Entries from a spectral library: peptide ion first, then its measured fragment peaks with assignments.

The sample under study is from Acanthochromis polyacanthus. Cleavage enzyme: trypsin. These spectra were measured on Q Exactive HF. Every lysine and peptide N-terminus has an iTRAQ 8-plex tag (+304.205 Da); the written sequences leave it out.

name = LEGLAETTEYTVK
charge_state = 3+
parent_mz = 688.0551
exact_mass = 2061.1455
m/z	Height	ion
102.055	247	immonium E
136.076	753	immonium Y
139.086	112
141.093	60
141.103	208
143.100	247
145.110	215
147.108	255
149.116	113
157.097	61
158.092	93
161.111	128
165.118	77
173.129	94
175.119	376
185.092	116
191.108	162
201.087	94
201.183	790
203.183	168
205.190	216
213.087	80
219.194	600
221.194	108
223.201	164
233.131	63
257.092	61
305.162	68
305.210	242	cleaved tag
388.246	84
393.224	498
404.277	79
406.257	116
418.293	187	b1
450.314	61
451.316	999	y1
452.326	137
508.252	280
547.338	129	b2
550.385	315	y2
564.400	135
604.360	189	b3
614.382	125
633.348	86
640.356	61
651.431	191	y3
652.417	64
717.440	290	b4
732.417	65
788.479	252	b5
814.497	123	y4
868.477	110
883.432	66
917.521	216	b6
925.495	61
970.461	179
983.497	135
1018.569	59	b7
1071.510	531
1073.574	89
1083.577	60
1231.607	88
1235.624	61
1248.652	89	b9
//
Match confidence: 99%

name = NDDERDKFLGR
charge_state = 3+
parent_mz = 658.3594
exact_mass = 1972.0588
m/z	Height	ion
101.088	51
110.072	229
112.087	67	immonium R-NH3
130.068	34
139.087	184
141.091	65
141.103	119
143.100	339
145.099	46
145.110	270
147.108	178
149.117	203
157.097	118
157.109	52	y1-H2O
158.081	49
158.093	41	y1-NH3
159.104	74
160.088	203
161.111	225
162.094	115
163.098	235
163.111	72
165.117	119
166.102	106
175.119	333	y1
188.110	50
201.183	999
203.183	181
205.190	415
219.193	669
221.194	111
223.201	245
255.086	73
257.092	100
259.093	234
305.210	208	cleaved tag
323.220	174
388.284	45
401.176	38
404.279	37
409.231	37
419.251	86	b1
451.316	189
534.279	168	b2
538.348	44
548.371	34
649.306	435	b3
652.682	98	parent-NH3(3+)
653.879	37	y8-H2O(2+)
654.377	78	y8-NH3(2+)
662.383	38
662.885	340	y8(2+)
720.402	55	y9(2+)
826.428	44
834.475	45
834.929	86
835.962	45
905.988	52
914.995	51
916.019	42
924.600	95	y5
1011.559	36
1012.570	42
1168.647	35
//
Match confidence: 99%

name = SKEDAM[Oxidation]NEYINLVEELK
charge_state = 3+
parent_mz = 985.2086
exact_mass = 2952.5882
m/z	Height	ion
110.072	127
136.076	86	immonium Y
139.087	203
141.093	105
141.104	142
143.100	340
145.101	43
145.110	296
147.108	283
149.117	192
157.097	91
159.103	32
161.111	190
162.094	34
163.098	43
165.118	73
166.101	40
175.119	74
188.110	35
200.139	38
201.183	999
203.183	154
205.191	358
219.194	695
221.195	136
223.201	283
228.135	45
304.300	36
305.210	262	cleaved tag
319.188	34
323.221	40
368.225	79
374.233	30
376.247	39
392.242	90	b1
451.315	587	y1
534.811	86	b4(2+)
564.401	241	y2
596.353	90
669.338	30
675.434	34	y3-H2O
693.443	157	y3
733.389	90
749.902	34
765.390	113	b8(2+)
804.472	45	y4-H2O
814.921	77
822.485	415	y4
846.912	132	b9(2+)
871.469	42
903.454	93	b10(2+)
921.557	370	y5
928.480	84
931.517	31
952.446	36
960.486	104	b11(2+)
960.976	96
1017.021	97	b12(2+)
1034.629	123	y6
1068.610	155	b4
1101.640	34
1148.683	210	y7
1261.766	89	y8
1325.669	37
//
Match confidence: 90%

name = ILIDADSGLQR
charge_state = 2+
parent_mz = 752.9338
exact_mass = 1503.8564
m/z	Height	ion
101.071	40	immonium Q
101.088	42
112.087	51	immonium R-NH3
139.087	198
141.103	216
143.100	345
145.110	314
147.107	321
149.116	226
157.097	117
158.092	71	y1-NH3
159.105	41
161.111	208
162.096	46
163.111	43
165.118	65
175.119	934	y1
187.091	51
201.183	999
203.183	197
205.190	339
219.194	464
221.194	56
223.201	193
286.151	54	y2-NH3
305.210	319	cleaved tag
313.195	44
347.167	493
348.252	48
376.246	642
390.299	157	a1
418.294	483	b1
434.254	133
447.320	63
475.314	247
531.378	145	b2
547.339	48
560.315	498	y5
576.238	239
588.401	213
701.481	61
710.381	214
711.385	285
746.375	177	y7
763.821	40
793.402	42
794.411	67
804.348	72
861.406	71	y8
917.429	50
945.550	43	b6
974.486	120	y9
1030.525	63
1031.502	44
1070.546	52	y10-NH3
1087.565	314	y10
1089.598	53	b8
1100.542	54
1129.594	206
1199.581	164
1200.640	840
1286.651	125
1360.743	115
1365.766	48
//
Match confidence: 99%

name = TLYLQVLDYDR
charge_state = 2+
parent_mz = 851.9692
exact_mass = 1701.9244
m/z	Height	ion
101.088	25
112.087	89	immonium R-NH3
136.076	139	immonium Y
139.086	88
141.092	29
141.102	84
143.100	179
145.110	215
147.108	163
149.116	87
157.109	32	y1-H2O
158.092	96	y1-NH3
161.110	102
165.117	59
175.119	999	y1
201.183	585
203.184	149
205.190	185
219.194	294
221.194	64
223.201	106
242.149	30
273.118	75	y2-NH3
290.147	30	y2
301.157	28
305.209	123	cleaved tag
307.088	31
322.234	26
362.228	122
388.245	327
406.260	239	b1
434.247	24
451.313	82
453.209	468	y3
496.198	26
501.326	58	b2-H2O
519.341	107	b2
568.236	56	y4
654.412	76	a3
681.319	31	y5
682.413	139	b3
780.387	71	y6
795.487	87	b4
814.415	88
889.396	30
908.444	57	y7
923.545	63	b5
960.437	61
961.475	83
1021.532	90	y8
1022.561	34
1108.557	30
1184.592	103	y9
1186.613	25
1210.545	30
1297.644	206
1354.584	29
1398.684	430
1399.668	316
1484.659	61
1485.728	25
1558.764	65
1559.796	26
1560.735	26
//
Match confidence: 99%